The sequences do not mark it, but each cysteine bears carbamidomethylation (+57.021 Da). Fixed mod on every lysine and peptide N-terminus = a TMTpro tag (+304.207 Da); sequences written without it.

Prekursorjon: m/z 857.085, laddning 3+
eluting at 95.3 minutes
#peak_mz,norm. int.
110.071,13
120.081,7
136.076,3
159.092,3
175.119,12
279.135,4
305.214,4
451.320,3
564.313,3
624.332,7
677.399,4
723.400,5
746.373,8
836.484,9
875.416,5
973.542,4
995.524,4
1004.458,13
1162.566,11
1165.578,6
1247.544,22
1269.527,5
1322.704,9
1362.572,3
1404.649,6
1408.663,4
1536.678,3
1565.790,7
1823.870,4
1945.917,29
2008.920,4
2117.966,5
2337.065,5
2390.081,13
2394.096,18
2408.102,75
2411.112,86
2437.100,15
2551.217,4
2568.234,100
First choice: FGDVLHVIDAGDEEWWQAR with a sodium ion in place of a proton (+21.982 Da) (unlocalised) (very likely)
Measured neutral mass: 2568.233 Da
Peak assignments: y16 (1945.917), y10 (1247.544), immonium H (110.071), y7 (1004.458), y1 (175.119), b9 (1322.704), b5 (836.484), y5 (746.373), immonium F (120.081), b3 (624.332), b12 (1565.790), y18 (2117.966), y6 (875.416), b4 (723.400), b6 (973.542), b14 (1823.870), intact tag (305.214), immonium W (159.092)

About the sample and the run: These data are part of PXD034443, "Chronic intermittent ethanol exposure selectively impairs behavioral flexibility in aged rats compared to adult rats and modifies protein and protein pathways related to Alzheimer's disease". The sample analysed here came from Rattus norvegicus. Conditions of this sample: material: hippocampus; time: aged (70 weeks old at start); tmt mix: ethanol gavage and water gavage rats; fraction: 23. For digestion, trypsin was used. Which instrument? Q Exactive HF.